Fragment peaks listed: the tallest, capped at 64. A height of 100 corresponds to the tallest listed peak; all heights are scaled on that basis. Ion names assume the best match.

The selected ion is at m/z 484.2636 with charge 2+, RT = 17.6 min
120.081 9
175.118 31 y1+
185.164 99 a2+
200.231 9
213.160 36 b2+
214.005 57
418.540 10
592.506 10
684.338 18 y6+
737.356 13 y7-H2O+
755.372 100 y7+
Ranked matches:
1. LVATTSGYR (90%)
Molecular formula: C42H70N12O14 | Error: -0.8 ppm | Share of listed intensity explained: 76% | Bond coverage: 3 of 8 | Precursor neutral mass: 966.513 Da

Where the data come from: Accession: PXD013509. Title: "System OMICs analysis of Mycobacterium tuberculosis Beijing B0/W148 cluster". The origin of the sample is Mycobacterium tuberculosis. Recorded for this sample: material: cells; medium: Middlebrook 7H9 with OADC; extract: whole-cell lysate, in-gel trypsin digest. Protease: trypsin. Run on Q Exactive.